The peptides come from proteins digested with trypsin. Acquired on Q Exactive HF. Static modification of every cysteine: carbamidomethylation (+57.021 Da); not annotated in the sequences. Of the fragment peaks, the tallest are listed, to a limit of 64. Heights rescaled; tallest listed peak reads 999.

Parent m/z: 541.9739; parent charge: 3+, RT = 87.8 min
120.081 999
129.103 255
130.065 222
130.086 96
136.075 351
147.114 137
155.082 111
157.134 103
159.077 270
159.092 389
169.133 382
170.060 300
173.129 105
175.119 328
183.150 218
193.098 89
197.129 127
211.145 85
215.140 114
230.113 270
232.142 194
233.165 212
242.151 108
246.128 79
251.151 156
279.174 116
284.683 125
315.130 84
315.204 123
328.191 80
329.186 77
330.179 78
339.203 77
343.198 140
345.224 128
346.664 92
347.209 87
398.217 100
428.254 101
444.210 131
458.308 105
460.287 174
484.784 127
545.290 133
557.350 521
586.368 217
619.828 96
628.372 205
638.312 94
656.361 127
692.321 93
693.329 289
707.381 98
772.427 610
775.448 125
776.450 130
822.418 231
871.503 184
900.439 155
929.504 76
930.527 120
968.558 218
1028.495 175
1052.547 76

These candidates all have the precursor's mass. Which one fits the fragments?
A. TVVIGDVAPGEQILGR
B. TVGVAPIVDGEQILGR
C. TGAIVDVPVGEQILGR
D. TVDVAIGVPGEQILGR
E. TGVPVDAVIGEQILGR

Choice C (TGAIVDVPVGEQILGR).

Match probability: 0.99
Fragment ions:
mz,ion
772.427,y7
175.119,y1
230.113,b3
159.077,b2
968.558,y9
586.368,y5
628.372,a7
232.142,y2
871.503,y8
343.198,b4
345.224,y3
484.784,y9++
656.361,b7
315.204,a4
242.151,GAI internal
458.308,y4
315.130,GEQ internal
Likely also present: LHFFM(+15.99)PGFAPLTAR, 3+, precursor 540.95. Ions: b2 251.151, b3 398.217, y4 460.287, b4 545.290, b5 692.321, y7 775.448